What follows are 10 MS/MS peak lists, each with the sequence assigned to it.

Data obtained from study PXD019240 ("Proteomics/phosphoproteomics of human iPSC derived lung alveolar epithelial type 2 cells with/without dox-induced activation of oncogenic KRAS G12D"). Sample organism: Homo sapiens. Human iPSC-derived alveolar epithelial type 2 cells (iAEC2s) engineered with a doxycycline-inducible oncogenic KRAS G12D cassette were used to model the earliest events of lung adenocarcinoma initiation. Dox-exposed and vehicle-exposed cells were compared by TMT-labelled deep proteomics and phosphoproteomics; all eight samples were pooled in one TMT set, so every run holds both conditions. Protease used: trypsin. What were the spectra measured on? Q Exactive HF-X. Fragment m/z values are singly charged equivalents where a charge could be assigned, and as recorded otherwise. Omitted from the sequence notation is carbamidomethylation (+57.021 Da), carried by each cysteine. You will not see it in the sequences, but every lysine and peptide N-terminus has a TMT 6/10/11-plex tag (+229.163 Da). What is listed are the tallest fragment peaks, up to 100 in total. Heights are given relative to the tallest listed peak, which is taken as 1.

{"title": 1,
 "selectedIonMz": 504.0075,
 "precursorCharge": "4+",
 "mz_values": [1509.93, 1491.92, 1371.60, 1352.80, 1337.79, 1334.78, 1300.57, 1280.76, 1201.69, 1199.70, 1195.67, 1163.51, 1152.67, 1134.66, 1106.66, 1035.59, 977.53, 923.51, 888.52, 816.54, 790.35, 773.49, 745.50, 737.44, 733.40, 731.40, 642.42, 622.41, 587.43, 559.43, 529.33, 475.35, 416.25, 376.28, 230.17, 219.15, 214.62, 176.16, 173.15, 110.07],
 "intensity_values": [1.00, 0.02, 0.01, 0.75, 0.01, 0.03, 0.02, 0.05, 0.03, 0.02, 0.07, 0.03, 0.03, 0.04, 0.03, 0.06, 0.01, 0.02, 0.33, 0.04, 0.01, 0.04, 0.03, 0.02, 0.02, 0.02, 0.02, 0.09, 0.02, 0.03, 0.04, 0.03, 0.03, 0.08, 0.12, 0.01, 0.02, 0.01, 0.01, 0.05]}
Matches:
1. WLLAHCGRPQTECR (confidence 90%)
Fragment matches:
mz,ion
110.07,imm. H
230.17,tag ion
416.25,b1
529.33,b2
642.42,b3
790.35,y6
1163.51,y9
1300.57,y10
1371.60,y11

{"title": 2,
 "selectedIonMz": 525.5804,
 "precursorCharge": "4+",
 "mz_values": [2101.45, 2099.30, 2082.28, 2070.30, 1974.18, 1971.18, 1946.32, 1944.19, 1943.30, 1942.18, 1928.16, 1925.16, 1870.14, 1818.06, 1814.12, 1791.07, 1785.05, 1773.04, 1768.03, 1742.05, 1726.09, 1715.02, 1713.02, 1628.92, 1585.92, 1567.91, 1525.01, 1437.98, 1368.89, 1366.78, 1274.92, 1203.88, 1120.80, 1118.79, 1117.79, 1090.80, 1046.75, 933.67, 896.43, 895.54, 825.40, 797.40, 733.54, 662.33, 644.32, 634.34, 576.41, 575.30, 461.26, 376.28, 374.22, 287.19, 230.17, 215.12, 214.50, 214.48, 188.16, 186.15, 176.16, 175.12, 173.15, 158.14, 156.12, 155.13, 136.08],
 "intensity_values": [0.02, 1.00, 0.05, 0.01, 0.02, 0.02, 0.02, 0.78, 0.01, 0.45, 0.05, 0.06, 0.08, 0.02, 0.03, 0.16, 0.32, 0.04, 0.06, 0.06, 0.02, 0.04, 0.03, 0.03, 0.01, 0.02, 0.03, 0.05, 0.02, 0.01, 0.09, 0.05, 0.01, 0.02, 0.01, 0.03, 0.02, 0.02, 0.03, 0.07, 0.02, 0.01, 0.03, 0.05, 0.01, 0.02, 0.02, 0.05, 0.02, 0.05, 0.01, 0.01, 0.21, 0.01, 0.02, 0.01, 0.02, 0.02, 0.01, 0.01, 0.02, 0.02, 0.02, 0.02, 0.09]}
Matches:
1. GSSNSYAIKKK (confidence 90%)
Fragment matches:
mz,ion
136.08,imm. Y
230.17,tag ion
287.19,b1
374.22,b2
376.28,y1
461.26,b3
575.30,b4
634.34,a5
644.32,b5-H2O
662.33,b5
733.54,y2
797.40,a6
825.40,b6
896.43,b7
1090.80,y3
1203.88,y4
1274.92,y5
1366.78,b9
1437.98,y6
1525.01,y7
1726.09,y9
2099.30,prec

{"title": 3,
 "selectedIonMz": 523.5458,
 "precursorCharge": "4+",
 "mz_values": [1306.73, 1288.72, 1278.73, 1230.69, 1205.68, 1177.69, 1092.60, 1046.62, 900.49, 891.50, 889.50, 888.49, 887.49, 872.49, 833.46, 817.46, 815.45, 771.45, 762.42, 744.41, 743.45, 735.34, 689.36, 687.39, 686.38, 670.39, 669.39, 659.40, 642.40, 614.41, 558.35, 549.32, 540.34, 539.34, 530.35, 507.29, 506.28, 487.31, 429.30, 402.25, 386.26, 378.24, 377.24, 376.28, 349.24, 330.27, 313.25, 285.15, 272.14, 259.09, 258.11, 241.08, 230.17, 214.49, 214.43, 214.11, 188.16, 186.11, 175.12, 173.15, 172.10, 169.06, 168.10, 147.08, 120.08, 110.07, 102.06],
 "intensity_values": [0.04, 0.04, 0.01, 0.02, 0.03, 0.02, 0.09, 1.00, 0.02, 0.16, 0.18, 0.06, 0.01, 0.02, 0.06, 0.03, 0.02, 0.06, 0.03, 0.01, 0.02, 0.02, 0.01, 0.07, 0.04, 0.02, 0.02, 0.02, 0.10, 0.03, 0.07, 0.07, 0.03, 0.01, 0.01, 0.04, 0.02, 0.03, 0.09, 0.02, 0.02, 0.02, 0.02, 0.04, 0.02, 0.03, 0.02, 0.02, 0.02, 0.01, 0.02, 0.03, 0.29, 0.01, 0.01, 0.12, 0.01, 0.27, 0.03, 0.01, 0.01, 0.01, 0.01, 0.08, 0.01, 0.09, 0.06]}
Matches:
1. SSSEDKITVHFINR (confidence 90%)
Fragment matches:
mz,ion
102.06,imm. E
110.07,imm. H
120.08,imm. F
175.12,y1
230.17,tag ion
272.14,y2-NH3
402.25,y3
549.32,y4
686.38,y5
735.34,b5
1092.60,b6
1177.69,a7
1205.68,b7
1278.73,a8
1288.72,b8-H2O
1306.73,b8

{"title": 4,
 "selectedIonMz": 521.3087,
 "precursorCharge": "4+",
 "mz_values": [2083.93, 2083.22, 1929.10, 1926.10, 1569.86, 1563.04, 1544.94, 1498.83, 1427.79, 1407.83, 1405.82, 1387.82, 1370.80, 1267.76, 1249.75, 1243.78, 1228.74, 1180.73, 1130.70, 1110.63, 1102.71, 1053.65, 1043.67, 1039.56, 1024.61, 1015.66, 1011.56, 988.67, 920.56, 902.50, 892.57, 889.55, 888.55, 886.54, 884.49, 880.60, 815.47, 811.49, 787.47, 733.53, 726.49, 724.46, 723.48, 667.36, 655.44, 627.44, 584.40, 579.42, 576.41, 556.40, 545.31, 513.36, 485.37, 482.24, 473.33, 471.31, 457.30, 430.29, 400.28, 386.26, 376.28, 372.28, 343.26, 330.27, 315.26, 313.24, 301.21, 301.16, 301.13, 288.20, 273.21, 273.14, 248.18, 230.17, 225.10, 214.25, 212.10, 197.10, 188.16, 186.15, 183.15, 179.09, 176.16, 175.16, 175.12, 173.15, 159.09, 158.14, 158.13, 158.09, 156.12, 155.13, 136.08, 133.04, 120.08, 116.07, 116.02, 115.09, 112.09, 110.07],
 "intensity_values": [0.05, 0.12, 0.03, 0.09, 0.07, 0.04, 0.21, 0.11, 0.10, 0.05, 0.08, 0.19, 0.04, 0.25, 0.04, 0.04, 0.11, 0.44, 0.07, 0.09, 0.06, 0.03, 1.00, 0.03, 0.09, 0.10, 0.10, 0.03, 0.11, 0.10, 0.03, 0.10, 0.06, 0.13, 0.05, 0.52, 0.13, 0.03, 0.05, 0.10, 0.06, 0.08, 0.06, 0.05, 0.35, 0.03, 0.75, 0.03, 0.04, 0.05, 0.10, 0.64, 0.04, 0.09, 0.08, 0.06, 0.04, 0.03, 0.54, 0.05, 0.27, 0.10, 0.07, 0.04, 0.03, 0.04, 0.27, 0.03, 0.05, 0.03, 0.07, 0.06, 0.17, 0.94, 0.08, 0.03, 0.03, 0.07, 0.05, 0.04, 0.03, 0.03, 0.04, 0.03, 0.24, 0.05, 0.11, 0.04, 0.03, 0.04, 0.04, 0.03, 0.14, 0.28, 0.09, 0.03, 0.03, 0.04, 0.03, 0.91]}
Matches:
1. AVLAACSHYFKK (confidence 99%)
Fragment matches:
mz,ion
110.07,imm. H
120.08,imm. F
133.04,imm. C(cam)
136.08,imm. Y
197.10,internal-SH-CO
225.10,internal-SH
230.17,tag ion
273.14,internal-HY-CO
273.21,a1
301.13,internal-HY
301.21,b1
372.28,a2
376.28,y1
400.28,b2
485.37,a3
513.36,b3
556.40,a4
584.40,b4
627.44,a5
655.44,b5
733.53,y2
787.47,a6
815.47,b6
880.60,y3
884.49,b7-H2O
902.50,b7
1011.56,a8
1039.56,b8
1043.67,y4
1180.73,y5
1249.75,y6-H2O
1267.76,y6
1427.79,y7
1498.83,y8
1569.86,y9

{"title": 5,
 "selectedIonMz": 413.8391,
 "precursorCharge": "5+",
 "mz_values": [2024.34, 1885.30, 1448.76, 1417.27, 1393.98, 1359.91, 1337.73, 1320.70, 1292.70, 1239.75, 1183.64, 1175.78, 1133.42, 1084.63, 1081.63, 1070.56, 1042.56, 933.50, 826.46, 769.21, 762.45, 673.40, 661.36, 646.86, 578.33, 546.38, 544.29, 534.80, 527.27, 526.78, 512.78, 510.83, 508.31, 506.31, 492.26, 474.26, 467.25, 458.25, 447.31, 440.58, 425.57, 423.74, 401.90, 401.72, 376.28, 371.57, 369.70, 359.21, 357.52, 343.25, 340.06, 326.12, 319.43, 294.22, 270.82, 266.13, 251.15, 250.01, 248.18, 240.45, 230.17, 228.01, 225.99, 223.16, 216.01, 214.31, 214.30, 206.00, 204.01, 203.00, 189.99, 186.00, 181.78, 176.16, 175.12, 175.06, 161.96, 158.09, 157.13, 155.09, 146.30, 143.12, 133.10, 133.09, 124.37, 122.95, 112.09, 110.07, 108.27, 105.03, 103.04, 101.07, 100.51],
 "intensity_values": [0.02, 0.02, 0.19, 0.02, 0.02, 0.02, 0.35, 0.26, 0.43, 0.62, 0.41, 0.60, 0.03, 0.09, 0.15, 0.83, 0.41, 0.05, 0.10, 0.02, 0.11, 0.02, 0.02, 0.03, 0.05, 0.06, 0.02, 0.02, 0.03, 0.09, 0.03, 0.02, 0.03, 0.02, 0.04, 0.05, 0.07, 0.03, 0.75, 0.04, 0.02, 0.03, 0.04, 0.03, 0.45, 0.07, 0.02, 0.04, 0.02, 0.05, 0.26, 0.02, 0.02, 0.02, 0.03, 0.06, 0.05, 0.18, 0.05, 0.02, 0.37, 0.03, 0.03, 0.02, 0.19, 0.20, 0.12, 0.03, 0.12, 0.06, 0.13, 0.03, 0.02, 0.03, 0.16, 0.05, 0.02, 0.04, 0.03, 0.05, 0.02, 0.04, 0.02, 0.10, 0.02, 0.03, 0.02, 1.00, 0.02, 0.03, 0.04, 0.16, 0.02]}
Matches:
1. RGSNTTSHLHQAVAK (confidence 99%)
Fragment matches:
mz,ion
101.07,imm. Q
110.07,imm. H
112.09,imm. R-NH3
230.17,tag ion
357.52,b8 3+
376.28,y1
423.74,b6 2+
447.31,y2
458.25,b7-H2O 2+
467.25,b7 2+
526.78,b8-H2O 2+
527.27,b8-NH3 2+
546.38,y3
933.50,b7
1042.56,a8
1070.56,b8
1183.64,b9
1292.70,a10
1320.70,b10
1448.76,b11

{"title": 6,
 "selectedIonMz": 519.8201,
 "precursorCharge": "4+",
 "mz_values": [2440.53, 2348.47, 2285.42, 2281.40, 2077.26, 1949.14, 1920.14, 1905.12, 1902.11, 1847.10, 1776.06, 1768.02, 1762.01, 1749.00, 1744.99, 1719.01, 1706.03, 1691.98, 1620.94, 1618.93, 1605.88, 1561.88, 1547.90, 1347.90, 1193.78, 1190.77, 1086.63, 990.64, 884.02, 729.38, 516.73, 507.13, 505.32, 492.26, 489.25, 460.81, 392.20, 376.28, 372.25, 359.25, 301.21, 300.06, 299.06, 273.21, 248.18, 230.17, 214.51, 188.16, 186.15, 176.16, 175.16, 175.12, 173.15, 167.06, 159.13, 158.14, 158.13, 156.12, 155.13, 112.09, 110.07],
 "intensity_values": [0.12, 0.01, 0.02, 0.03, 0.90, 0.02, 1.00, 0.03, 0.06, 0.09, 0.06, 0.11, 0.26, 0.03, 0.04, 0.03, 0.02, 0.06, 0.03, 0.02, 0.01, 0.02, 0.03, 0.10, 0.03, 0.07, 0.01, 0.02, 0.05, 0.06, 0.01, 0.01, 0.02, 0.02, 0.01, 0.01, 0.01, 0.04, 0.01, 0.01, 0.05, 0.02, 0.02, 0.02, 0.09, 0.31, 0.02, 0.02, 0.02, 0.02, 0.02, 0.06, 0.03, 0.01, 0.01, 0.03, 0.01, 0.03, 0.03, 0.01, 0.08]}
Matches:
1. AAGGQDKAGKEK (confidence 90%)
Fragment matches:
mz,ion
230.17,tag ion
273.21,a1
301.21,b1
372.25,b2
376.28,y1
505.32,y2
729.38,b6
990.64,y5
1086.63,b7
1347.90,y6
1776.06,y11

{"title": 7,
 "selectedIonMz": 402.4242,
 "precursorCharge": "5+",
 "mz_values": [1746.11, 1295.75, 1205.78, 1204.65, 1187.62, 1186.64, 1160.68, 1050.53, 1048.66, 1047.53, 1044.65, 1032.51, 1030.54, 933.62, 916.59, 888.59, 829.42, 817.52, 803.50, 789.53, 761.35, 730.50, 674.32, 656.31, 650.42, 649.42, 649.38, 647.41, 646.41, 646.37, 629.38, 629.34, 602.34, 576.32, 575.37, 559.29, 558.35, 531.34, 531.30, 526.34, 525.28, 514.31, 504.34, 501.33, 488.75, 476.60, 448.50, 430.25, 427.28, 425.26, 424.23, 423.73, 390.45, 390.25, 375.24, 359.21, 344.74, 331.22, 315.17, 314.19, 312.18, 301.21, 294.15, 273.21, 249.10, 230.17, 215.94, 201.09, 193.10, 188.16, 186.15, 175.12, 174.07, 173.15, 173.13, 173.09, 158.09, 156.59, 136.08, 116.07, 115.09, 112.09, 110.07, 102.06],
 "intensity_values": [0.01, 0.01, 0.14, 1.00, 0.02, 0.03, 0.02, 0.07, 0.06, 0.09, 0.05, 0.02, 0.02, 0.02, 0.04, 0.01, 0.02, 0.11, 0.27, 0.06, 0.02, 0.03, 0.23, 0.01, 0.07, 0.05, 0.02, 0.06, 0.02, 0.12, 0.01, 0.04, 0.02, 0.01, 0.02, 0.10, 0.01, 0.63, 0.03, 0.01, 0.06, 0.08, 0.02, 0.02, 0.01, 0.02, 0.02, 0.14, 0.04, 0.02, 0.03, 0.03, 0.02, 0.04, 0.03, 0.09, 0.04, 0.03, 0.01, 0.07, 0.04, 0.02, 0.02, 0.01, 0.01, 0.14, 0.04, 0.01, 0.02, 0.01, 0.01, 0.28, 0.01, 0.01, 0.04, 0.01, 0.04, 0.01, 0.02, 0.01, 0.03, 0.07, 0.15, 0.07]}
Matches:
1. TKEVQHNCQLHR (confidence 99%)
Fragment matches:
mz,ion
102.06,imm. E
110.07,imm. H
112.09,imm. R-NH3
156.59,y2 2+
158.09,y1-NH3
175.12,y1
230.17,tag ion
312.18,y2
331.22,b1
344.74,b2 2+
425.26,y3
514.31,b5-NH3 2+
789.53,a3
817.52,b3
888.59,a4
916.59,b4
1044.65,b5
1295.75,b7

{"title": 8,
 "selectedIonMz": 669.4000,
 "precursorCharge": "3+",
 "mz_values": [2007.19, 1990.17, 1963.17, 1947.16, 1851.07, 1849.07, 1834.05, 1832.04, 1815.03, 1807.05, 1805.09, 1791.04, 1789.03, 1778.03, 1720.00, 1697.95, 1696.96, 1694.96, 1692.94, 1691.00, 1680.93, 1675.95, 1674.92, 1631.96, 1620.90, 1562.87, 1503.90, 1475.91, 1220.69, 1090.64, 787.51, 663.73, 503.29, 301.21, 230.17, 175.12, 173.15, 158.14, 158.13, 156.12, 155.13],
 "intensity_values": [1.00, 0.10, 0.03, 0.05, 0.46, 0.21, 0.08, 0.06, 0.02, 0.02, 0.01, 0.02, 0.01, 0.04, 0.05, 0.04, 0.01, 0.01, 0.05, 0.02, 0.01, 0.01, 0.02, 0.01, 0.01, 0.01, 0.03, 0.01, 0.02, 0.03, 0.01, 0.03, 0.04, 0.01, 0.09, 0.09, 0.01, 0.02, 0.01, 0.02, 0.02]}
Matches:
1. AKEETKEAGSLR (confidence 90%)
Fragment matches:
mz,ion
175.12,y1
230.17,tag ion
301.21,b1
503.29,y5
663.73,prec-NH3 3+
787.51,b3
1090.64,y8
1475.91,a7
1503.90,b7
1631.96,b9

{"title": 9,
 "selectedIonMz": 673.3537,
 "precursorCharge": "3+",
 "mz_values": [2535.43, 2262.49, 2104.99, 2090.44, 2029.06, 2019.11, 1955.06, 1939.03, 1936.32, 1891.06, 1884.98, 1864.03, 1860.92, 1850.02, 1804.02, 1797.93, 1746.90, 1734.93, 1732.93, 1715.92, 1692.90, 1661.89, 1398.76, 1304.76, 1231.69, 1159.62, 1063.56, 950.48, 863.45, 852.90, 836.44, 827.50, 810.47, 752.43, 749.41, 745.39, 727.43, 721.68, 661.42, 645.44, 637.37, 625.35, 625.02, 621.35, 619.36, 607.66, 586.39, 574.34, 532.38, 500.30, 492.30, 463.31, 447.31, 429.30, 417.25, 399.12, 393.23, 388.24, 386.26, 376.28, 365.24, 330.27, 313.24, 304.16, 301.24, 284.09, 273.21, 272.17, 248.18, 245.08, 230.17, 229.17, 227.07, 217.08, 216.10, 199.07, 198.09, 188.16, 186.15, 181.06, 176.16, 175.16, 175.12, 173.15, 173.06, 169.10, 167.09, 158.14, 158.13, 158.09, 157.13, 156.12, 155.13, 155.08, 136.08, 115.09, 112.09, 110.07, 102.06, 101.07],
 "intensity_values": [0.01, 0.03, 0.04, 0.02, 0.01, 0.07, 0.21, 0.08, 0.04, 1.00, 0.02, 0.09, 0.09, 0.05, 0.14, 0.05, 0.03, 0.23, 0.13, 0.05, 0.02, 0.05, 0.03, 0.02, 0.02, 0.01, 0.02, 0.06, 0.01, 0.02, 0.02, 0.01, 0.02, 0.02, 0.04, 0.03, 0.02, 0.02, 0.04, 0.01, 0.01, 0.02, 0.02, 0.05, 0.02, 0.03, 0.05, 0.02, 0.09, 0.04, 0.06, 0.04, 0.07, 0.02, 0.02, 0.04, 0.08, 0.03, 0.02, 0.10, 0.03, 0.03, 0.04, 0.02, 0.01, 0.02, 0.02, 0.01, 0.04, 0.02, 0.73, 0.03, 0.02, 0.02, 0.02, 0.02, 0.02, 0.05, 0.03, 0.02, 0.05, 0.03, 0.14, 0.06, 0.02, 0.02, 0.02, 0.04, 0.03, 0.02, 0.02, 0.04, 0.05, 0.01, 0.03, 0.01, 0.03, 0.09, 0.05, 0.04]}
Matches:
1. YVEQSNLM[+15.9949]M[+15.9949]EKR (confidence 90%)
Fragment matches:
mz,ion
101.07,imm. Q
102.06,imm. E
112.09,imm. R-NH3
136.08,imm. Y
158.09,y1-NH3
175.12,y1
230.17,tag ion
365.24,a1
393.23,b1
492.30,b2
532.38,y2
621.35,b3
661.42,y3
749.41,b4
836.44,b5
950.48,b6
1063.56,b7

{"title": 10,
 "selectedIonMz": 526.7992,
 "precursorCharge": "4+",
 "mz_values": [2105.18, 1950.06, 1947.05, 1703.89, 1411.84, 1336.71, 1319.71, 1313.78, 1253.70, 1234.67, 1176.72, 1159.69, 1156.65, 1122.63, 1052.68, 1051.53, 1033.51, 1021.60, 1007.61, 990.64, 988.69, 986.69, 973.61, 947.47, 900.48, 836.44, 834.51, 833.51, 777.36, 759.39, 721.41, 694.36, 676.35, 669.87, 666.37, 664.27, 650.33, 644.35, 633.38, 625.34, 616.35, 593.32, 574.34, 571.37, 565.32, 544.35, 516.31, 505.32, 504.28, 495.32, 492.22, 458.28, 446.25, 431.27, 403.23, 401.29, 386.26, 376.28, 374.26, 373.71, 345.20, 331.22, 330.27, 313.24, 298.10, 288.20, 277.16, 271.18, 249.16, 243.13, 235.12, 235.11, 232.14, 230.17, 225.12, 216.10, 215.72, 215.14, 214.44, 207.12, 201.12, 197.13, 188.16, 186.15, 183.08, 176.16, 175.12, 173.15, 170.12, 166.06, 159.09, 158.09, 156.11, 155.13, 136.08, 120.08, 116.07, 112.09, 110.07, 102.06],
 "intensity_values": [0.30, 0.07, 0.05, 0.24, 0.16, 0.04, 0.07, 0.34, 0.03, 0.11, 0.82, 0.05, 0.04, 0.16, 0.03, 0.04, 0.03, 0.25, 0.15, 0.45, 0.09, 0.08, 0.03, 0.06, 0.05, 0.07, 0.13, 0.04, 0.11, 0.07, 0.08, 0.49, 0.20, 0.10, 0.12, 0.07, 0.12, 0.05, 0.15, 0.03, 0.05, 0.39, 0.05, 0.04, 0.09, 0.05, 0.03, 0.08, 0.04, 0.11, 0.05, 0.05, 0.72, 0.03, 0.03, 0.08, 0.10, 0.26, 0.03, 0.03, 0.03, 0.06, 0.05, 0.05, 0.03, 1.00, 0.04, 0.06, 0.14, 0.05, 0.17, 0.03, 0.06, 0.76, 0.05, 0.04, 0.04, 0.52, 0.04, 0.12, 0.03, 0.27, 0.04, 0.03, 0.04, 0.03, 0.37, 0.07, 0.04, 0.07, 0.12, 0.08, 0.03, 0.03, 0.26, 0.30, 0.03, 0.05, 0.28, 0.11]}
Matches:
1. TDFTPHWKQEK (confidence 99%)
Fragment matches:
mz,ion
102.06,imm. E
110.07,imm. H
120.08,imm. F
159.09,imm. W
230.17,tag ion
331.22,b1
376.28,y1
446.25,b2
505.32,y2
565.32,a3
593.32,b3
616.35,y3-NH3
633.38,y3
666.37,a4
676.35,b4-H2O
694.36,b4
973.61,y4-NH3
990.64,y4
1159.69,y5-NH3
1176.72,y5
1313.78,y6